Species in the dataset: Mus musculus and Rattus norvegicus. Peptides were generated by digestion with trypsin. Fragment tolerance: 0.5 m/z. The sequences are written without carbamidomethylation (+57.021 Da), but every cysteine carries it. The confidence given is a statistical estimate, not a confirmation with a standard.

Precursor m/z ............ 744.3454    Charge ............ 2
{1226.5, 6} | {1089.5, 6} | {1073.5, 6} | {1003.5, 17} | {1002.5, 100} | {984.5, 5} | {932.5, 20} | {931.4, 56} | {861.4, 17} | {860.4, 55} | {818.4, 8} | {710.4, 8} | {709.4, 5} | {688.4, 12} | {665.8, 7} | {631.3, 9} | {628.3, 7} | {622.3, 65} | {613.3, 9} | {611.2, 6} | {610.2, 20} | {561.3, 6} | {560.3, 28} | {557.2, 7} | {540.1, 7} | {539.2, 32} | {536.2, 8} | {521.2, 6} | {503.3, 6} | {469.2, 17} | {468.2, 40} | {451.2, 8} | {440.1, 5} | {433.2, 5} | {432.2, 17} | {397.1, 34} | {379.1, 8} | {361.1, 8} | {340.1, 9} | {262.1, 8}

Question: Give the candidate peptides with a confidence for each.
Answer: EGGGGGAAADGGAGAAVSR
Match probability: 99%

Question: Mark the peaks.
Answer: y2 (262.1) | b5-H2O (340.1) | y3 (361.1) | b6-H2O (397.1) | y4 (432.2) | y4 isotope (433.2) | b7-H2O (468.2) | b7-H2O isotope (469.2) | y5 (503.3) | b8-H2O (539.2) | b8 (557.2) | y6 (560.3) | y6 isotope (561.3) | b9-H2O (610.2) | y7-H2O (613.3) | b9 (628.3) | y7 (631.3) | y8 (688.4) | y10 (860.4) | y10 isotope (861.4) | y11 (931.4) | y11 isotope (932.5) | y12-H2O (984.5) | y12 (1002.5) | y12 isotope (1003.5) | y13 (1073.5) | b17 (1226.5)

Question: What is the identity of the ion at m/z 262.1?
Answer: m/z 262.1 is due to y2, that is, the last 2 residues (SR), charge 1+.